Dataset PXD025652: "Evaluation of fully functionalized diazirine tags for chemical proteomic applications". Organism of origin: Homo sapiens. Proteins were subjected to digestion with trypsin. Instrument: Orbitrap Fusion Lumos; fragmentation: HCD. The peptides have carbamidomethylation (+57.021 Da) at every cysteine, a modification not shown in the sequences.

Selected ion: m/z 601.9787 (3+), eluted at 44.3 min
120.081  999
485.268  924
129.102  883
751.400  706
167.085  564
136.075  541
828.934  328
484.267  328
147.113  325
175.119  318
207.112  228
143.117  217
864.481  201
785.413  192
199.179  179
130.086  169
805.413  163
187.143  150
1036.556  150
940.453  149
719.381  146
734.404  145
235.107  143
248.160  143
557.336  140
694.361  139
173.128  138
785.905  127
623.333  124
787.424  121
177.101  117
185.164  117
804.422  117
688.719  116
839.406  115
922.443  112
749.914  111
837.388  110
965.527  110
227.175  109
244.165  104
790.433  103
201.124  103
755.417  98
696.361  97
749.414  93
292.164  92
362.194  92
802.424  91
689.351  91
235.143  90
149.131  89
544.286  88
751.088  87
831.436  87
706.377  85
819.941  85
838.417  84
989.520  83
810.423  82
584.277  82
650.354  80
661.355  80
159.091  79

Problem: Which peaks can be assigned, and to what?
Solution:
immonium F 120.081
y1-H2O 129.102
y7 751.400
immonium Y 136.075
y15(2+) 828.934
y1 147.113
a2 207.112
y8 864.481
y14(2+) 785.413
y1-NH3 130.086
y10 1036.556
b8 940.453
y13-H2O(2+) 719.381
b2 235.107
y2 248.160
y5 623.333
b7 839.406
b8-H2O 922.443
y9 965.527
internal-YK 292.164
y15-H2O(2+) 819.941

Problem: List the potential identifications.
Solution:
- FSNQYKATIGADFLTK - 99%

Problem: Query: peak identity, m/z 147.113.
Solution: The m/z 147.113 peak is y1, meaning the last residue (K), charge 1+.